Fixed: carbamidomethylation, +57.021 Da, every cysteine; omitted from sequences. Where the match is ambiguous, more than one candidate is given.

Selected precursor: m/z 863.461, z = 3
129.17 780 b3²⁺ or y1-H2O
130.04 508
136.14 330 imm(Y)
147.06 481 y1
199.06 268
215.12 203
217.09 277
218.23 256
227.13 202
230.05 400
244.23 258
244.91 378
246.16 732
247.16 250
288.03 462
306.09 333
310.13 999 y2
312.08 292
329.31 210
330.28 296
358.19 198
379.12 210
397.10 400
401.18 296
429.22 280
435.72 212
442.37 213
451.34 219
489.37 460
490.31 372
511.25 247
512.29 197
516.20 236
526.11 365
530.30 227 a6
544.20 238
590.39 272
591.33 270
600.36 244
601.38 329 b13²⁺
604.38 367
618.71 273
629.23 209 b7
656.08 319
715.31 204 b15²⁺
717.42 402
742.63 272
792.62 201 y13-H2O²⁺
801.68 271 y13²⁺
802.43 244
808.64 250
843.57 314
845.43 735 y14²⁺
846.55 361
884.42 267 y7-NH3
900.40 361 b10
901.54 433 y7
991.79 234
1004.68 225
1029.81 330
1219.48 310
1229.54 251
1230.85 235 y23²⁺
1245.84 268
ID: KAGITSALASSTLNNEELKNHVYK
Probability: 0.98
Modified residues: none | Molecular formula: C112H186N32O38 | Calculated mass: 2587.3606 Da | Cleavages seen: 9 of 23 | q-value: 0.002 | Protein match: Protein unc-13 homolog A (Unc13a, Q62768) | Residues: 528-551 | Species: Rattus norvegicus | Observed mass: 2587.361 Da | Residues the ladder does not order: A2-A7, L8-S10, T12-L13, L18-V22

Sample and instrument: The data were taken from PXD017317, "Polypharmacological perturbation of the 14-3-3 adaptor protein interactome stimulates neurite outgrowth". The material is from Rattus norvegicus. Sample details: material: cortical neuron lysate; time: 7 days in vitro; extract: GST-14-3-3 epsilon pull-down. Digestion: trypsin. Mass spectrometer used: Orbitrap Fusion. Fragment tolerance: 0.5 m/z.